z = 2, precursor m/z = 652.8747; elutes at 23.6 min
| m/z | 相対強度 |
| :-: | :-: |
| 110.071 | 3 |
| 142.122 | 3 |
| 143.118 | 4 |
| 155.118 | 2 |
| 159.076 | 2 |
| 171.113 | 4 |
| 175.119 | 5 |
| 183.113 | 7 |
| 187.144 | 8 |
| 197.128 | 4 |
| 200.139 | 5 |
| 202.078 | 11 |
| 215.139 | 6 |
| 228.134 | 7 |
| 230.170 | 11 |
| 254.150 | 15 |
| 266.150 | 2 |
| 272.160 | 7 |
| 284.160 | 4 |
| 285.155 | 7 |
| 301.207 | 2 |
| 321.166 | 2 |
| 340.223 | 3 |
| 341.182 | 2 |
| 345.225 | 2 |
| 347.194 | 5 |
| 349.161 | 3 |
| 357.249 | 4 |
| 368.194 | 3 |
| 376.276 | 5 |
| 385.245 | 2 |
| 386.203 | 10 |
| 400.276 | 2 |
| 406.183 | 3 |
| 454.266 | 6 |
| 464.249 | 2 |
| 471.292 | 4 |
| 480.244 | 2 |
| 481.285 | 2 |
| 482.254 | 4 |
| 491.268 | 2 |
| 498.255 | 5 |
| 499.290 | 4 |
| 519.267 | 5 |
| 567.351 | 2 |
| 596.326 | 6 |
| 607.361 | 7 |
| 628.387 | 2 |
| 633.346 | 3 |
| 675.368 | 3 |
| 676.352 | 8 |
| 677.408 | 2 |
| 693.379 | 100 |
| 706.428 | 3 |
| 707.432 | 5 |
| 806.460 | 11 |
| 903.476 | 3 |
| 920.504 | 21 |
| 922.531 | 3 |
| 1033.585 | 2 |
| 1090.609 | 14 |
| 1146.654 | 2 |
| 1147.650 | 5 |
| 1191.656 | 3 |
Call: ITGLNIPGGHGIR [99%]
Chemical formula: C57H97N19O16
Monoisotopic mass: 1303.7361 Da
Explained intensity: 71%
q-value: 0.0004
Measured neutral mass: 1303.735 Da
Ion assignments:
  175.119 y1+ +R
  345.225 y3+ +GI
  596.326 y6+ +GGH
  693.379 y7+ +P
  347.194 y7++
  806.460 y8+ +I
  920.504 y9+ +N
  1033.585 y10+ +L
  1090.609 y11+ +G
  1191.656 y12+ +T
  215.139 b2+ +IT
  272.160 b3+ +G
  385.245 b4+ +L
  499.290 b5+ +N
  676.352 y7-NH3+
  903.476 y9-NH3+
  197.128 b2-H2O+
  254.150 b3-H2O+
  187.144 a2+
  357.249 a4+
  471.292 a5+
  143.118 internal GL-CO
  159.076 internal TG
  171.113 internal GL
  200.139 internal LN-CO
  228.134 internal LN
  285.155 internal GLN
  349.161 internal PGGH
  386.203 internal TGLN
  406.183 internal PGGHG
  519.267 internal PGGHGI
  110.071 Imm-H

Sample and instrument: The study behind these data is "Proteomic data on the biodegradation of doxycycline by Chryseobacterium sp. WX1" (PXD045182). The origin of the sample is Chryseobacterium sp. P567. The sample: strain: WX1; material: cells; time: 24 h; medium: doxycycline degradation medium. Protease used: trypsin. Instrument = Orbitrap Exploris 480; fragmentation = HCD.